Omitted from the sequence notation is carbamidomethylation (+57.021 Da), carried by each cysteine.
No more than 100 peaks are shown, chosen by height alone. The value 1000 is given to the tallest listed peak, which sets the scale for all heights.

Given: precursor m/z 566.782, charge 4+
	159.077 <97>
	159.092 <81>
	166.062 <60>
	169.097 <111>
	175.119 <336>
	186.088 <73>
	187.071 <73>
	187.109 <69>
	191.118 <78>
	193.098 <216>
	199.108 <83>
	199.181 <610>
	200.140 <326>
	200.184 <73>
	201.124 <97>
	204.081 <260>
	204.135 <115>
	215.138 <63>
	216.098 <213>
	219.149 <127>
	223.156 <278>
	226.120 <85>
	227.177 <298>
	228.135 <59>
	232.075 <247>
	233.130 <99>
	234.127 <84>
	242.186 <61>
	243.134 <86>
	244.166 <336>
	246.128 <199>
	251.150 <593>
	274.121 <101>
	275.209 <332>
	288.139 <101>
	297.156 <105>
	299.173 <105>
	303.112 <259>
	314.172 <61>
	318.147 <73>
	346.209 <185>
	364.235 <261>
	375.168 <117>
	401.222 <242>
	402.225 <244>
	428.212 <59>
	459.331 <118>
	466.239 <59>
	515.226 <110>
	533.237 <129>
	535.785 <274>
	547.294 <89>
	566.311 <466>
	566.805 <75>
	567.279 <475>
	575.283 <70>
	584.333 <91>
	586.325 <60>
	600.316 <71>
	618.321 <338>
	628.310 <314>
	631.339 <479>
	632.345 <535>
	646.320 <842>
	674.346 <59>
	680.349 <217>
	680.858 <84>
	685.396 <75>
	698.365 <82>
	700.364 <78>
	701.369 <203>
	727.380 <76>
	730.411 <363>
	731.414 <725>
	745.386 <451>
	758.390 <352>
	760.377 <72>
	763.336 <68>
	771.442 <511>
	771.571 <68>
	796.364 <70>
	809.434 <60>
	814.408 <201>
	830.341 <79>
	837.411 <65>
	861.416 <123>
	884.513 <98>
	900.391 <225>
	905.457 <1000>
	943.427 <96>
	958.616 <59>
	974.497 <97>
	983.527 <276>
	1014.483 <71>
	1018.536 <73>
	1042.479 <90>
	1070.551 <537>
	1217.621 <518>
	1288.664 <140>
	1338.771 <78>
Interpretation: APYGGSLVCAAFSGSHQDAIKK
Confidence: high
PTMs: only the fixed ones
Theoretical neutral mass: 2263.1056 Da
Backbone bonds with an ion: 11 of 21
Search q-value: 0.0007
Precursor neutral mass: 2263.099 Da
Peak identities:
| m/z | ion |
|---|---|
| 169.10 | b2 |
| 275.21 | y2 |
| 303.11 | internal-CAA |
| 318.15 | internal-PYG |
| 375.17 | internal-PYGG |
| 428.21 | internal-QDAI |
| 459.33 | y4 |
| 515.23 | b6-H2O |
| 533.24 | b6 |
| 535.79 | y10 2+ |
| 575.28 | internal-PYGGSL |
| 600.32 | y11-H2O 2+ |
| 618.32 | a7 |
| 628.31 | b7-H2O |
| 646.32 | b7 |
| 680.35 | y13 2+ |
| 685.40 | y6-NH3 |
| 727.38 | b8-H2O |
| 745.39 | b8 |
| 760.38 | y14 2+ |
| 983.53 | y9 |
| 1070.55 | y10 |
| 1217.62 | y11 |
| 1288.66 | y12 |

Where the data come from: Taxon: Verticillium dahliae JR2. The study characterises the four velvet proteins of the plant-pathogenic fungus Verticillium dahliae (Vel1, Vel2, Vel3, Vos1) in development, secondary metabolism and tomato infection. For the proteomics part, GFP-tagged velvet proteins were affinity-purified from vegetative mycelium with GFP-Trap beads and compared with free GFP and wild-type controls to find interaction partners. Recorded for this sample: strain: JR2; material: mycelium; medium: potato dextrose medium; time: 72 h growth; extract: GFP-Trap affinity pull-down. The digest was prepared with trypsin. Data were collected on Q Exactive HF. Peaks come from MaxQuant's processed lists, in which most multiply charged fragments are given as 1+.